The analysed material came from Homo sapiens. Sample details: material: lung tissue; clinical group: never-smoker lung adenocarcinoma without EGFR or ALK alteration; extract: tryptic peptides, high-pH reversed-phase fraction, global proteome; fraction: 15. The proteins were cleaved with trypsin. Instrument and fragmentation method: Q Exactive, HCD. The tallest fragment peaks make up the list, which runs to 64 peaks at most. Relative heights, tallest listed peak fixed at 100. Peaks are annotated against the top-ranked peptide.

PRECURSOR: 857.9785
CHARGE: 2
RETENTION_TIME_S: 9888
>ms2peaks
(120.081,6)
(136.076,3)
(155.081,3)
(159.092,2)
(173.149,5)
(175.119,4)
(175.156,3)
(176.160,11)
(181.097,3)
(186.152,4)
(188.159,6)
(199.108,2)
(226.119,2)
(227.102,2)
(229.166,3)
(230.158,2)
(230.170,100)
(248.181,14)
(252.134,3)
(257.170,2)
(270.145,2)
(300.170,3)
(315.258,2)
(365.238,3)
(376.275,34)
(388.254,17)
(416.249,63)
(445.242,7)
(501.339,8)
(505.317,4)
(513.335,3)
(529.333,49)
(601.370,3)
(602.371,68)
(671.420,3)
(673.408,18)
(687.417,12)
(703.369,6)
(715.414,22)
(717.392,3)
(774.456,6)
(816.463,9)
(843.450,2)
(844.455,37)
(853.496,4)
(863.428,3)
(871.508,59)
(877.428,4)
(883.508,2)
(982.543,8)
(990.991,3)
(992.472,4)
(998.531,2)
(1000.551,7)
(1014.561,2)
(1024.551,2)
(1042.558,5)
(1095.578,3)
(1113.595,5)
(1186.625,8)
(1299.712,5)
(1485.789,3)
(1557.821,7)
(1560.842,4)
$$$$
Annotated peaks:
* 376.275 = y1+ +K[TMT6plex]
* 505.317 = y2+ +E
* 602.371 = y3+ +P
* 673.408 = y4+ +A
* 774.456 = y5+ +T
* 871.508 = y6+ +P
* 1000.551 = y7+ +E
* 1186.625 = y8+ +W
* 1299.712 = y9+ +L
* 416.249 = b1+ +[TMT6plex]-W
* 529.333 = b2+ +L
* 715.414 = b3+ +W
* 844.455 = b4+ +E
* 1042.558 = b6+ +PT
* 1113.595 = b7+ +A
* 853.496 = y6-H2O+
* 982.543 = y7-H2O+
* 1024.551 = b6-H2O+
* 1095.578 = b7-H2O+
* 388.254 = a1+
* 501.339 = a2+
* 687.417 = a3+
* 816.463 = a4+
* 1014.561 = a6+
* 181.097 = int PT-H2O
* 199.108 = int PT
* 227.102 = int EP
* 252.134 = int PTA-H2O
* 270.145 = int PTA
* 300.170 = int LW
* 159.092 = W immonium
* 230.170 = whole tag
Shortlist:
- [TMT6plex]-WLWEPTAPEK[TMT6plex]	0.99
Modifications: a TMT 6/10/11-plex tag on the N-terminus and a TMT 6/10/11-plex tag on K10; Formula: C77[13C]8H125N15[15N]2O20; Calculated monoisotopic mass: 1713.9496 Da; Bond coverage: 9 of 9; Protein's organism: Homo sapiens; Order not fixed by the main ion series: none